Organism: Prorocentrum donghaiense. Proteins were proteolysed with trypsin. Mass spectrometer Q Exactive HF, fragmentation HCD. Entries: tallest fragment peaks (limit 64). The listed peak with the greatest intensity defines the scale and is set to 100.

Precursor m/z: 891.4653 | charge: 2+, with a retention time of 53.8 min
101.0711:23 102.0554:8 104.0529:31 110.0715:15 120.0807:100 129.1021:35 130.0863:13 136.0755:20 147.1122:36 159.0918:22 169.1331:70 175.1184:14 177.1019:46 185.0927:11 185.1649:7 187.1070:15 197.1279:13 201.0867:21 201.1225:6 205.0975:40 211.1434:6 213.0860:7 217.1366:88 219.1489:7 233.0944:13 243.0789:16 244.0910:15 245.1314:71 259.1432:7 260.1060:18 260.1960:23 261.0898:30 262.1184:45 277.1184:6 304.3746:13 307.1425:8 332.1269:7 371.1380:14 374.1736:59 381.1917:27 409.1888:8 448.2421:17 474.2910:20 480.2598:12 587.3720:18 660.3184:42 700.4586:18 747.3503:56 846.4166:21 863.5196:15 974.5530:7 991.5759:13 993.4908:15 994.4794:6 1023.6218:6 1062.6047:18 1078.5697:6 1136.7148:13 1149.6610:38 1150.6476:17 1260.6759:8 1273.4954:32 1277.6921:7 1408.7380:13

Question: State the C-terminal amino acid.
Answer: Lysine, written K.

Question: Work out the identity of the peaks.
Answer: 101.07 immonium Q, 102.06 immonium E, 104.05 immonium M, 129.10 y1-H2O+, 130.09 y1-NH3+, 136.08 immonium Y, 147.11 y1+, 217.14 a2+, 245.13 b2+, 260.20 y2+, 374.17 b3+, 474.29 y4+, 587.37 y5+, 700.46 y6+, 863.52 y7+, 974.55 y8-NH3+, 991.58 y8+, 1062.60 y9+, 1149.66 y10+, 1260.68 y11-NH3+, 1277.69 y11+, 1408.74 y12+

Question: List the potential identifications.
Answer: LMEMQSAQYLLDVIK (99%)

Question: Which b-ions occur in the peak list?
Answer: b2 and b3.